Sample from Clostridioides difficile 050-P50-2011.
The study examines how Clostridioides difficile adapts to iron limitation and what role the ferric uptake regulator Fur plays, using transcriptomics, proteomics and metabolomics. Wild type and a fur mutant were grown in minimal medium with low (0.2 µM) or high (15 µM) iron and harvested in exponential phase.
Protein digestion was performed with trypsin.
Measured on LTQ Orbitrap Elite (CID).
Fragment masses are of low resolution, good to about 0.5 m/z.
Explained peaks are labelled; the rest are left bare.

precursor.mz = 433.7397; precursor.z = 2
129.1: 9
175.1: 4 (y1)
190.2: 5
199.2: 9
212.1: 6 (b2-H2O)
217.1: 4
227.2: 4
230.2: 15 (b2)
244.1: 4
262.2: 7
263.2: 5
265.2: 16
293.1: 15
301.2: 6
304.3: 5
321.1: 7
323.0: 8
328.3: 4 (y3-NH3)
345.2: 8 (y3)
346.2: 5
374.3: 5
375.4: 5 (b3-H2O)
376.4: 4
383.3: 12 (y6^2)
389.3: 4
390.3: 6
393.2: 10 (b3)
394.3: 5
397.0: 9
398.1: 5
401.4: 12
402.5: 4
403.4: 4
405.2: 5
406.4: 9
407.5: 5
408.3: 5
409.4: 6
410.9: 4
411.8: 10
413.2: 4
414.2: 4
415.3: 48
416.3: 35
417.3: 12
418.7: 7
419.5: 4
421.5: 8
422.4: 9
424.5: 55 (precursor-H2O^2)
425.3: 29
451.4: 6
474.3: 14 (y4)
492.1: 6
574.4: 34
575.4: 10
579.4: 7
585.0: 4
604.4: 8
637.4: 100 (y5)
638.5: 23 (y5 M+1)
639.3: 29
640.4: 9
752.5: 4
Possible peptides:
- TKYEIGR: near certain, 98%
PTMs: none
Chemical formula: C38H63N11O12
Calculated monoisotopic mass: 865.4658 Da
Precursor error: -1.1 ppm
Bond coverage: 5 of 6
Neutral mass: 865.465 Da
Residues whose order the peaks leave open: I5-G6